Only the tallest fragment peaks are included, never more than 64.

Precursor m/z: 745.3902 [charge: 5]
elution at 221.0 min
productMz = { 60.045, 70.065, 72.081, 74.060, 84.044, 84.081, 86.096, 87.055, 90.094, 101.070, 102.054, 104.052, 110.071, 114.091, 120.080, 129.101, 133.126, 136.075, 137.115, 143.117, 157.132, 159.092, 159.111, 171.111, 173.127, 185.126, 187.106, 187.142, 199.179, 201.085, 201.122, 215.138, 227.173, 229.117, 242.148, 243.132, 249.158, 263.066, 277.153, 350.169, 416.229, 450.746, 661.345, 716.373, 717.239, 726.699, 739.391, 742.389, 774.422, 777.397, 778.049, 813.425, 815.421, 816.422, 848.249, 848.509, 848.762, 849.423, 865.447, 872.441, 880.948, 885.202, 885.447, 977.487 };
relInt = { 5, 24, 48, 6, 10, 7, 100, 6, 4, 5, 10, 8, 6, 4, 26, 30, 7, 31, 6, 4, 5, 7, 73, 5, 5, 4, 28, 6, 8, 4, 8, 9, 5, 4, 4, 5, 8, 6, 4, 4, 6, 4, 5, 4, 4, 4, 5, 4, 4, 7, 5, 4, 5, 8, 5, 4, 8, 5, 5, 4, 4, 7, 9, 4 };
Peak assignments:
a1 60.045
P immonium 70.065
V immonium 72.081
T immonium 74.060
E-H2O immonium 84.044
K-NH3 immonium 84.081
L/I immonium 86.096
N immonium 87.055
Q immonium 101.070
E immonium 102.054
M immonium 104.052
F immonium 120.080
Y immonium 136.075
W immonium 159.092
a2 159.111
b2 187.106
int(TL-CO) 187.142
int(LD-CO) 201.122
int(TL) 215.138
int(LD) 229.117
int(IQ) 242.148
int(LE) 243.132
int(YI-CO) 249.158
int(YI) 277.153
b3 350.169
y5 661.345
y6 774.422
y19+++ 777.397
y21+++ 848.762
y14++ 865.447
y22+++ 872.441
Top hit: SVYIKGFPTDATLDDIKEWLEDKGQVLNIQMR
How sure: 90%
Mods: none; Calculated mass: 3721.9025 Da; Intensity explained: 72%; Bonds covered: 8 of 31; Protein match: Lupus La protein (SSB, P05455); Position in protein: 112-143; Taxon: Homo sapiens; Observed mass: 3721.915 Da; Stretches of unproven order: S1-V2, I4-D10, T12-L13, D14-E18, W19-V26, N28-R32

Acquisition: The specimen is from Homo sapiens. Experimental condition: strain: U2OS; material: cells; method: SILAC labelling, Q Exactive. For digestion, trypsin was used. These are HCD spectra.